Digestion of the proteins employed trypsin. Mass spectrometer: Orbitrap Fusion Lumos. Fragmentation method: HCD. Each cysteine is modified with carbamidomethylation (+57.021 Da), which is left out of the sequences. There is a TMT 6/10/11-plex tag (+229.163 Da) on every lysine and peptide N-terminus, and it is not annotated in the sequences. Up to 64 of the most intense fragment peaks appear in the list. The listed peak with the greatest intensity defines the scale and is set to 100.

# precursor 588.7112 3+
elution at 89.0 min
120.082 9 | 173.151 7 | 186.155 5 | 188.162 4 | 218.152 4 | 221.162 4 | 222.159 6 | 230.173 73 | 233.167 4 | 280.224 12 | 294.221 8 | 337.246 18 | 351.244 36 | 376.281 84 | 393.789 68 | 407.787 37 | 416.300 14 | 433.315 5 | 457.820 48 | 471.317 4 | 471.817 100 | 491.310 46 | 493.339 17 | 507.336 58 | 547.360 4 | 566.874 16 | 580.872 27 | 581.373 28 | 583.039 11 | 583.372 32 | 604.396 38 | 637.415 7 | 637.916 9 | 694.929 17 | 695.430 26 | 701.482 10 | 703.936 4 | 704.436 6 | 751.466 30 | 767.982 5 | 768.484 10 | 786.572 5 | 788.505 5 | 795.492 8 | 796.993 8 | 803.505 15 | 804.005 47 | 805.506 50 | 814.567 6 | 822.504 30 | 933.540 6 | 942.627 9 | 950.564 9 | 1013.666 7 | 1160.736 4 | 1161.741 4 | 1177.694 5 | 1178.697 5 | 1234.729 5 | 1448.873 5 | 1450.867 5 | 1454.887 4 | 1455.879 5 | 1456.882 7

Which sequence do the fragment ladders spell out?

The precursor's neutral mass is 1763.112 Da, given m/z 588.7112 and charge 3+.

y ladder from the C-terminus, baseline water + proton = 19.018:
y1 376.281: +357.263 = K(+229.16)
y2 491.310: +115.029 = D
y3 604.396: +113.086 = L/I
y4 751.466: +147.070 = F
y5 822.504: +71.038 = A
y6 950.564: +128.060 = Q
y8 1177.694: +227.130 = perhaps A + R, or L/I + N, or Q + V (order unknown)
From the last y ion to the whole peptide (MH+): 586.43 = K(+229.16) with the terminal +229.16

Stepping through the b ions from the N-terminus, beginning from a proton (1.007):
b2 701.482: +700.475 = perhaps K(+229.16) + N, after taking off the terminal +229.16 (order unknown)
b3 814.567: +113.085 = L/I
b4 942.627: +128.060 = Q
b5 1013.666: +71.039 = A
b6 1160.736: +147.070 = F
From the last b ion to the whole peptide (MH+ - H2O): 585.37 = an open gap

Given the precursor mass, the b ion at 701.482 and the y ion at 1177.694 break bonds that are 114.05 apart: N

The match is the peptide KNLQAFLDK. Its calculated mass is 1763.091 Da. The masses do not tell L from I, so that choice is not read from the ladders.

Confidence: 99%
Assigned peaks: 120.082 = immonium F, 230.173 = intact tag, 294.221 = b1++, 351.244 = b2++, 376.281 = y1, 407.787 = b3++, 471.817 = b4++, 491.310 = y2, 507.336 = b5++, 580.872 = b6++, 581.373 = b6++ 13C, 583.039 = precursor-NH3+++, 604.396 = y3, 637.415 = b7++, 637.916 = b7++ 13C, 694.929 = b8++, 695.430 = b8++ 13C, 701.482 = b2, 751.466 = y4, 786.572 = a3, 814.567 = b3, 822.504 = y5, 933.540 = y6-NH3, 942.627 = b4, 950.564 = y6, 1013.666 = b5, 1160.736 = b6, 1161.741 = b6 13C, 1177.694 = y8, 1178.697 = y8 13C